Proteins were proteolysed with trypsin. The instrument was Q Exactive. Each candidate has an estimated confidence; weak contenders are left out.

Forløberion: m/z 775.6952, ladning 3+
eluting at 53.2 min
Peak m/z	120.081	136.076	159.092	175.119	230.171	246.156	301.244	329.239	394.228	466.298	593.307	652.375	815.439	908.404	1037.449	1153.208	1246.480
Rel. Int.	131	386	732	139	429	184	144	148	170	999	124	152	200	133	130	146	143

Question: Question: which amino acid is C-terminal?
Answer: Residue: arginine (R).

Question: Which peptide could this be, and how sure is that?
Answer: [TMT6plex]-VHWYVGEGMEEGEFAEAR, probability 0.99

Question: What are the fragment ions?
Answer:
mz,ion
120.081,imm F
136.076,imm Y
159.092,imm W
175.119,y1
230.171,whole tag
246.156,y2
301.244,a1
329.239,b1
466.298,b2
593.307,y5
652.375,b3
815.439,b4
908.404,y8
1037.449,y9

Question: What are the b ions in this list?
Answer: b1, b2, b3 and b4.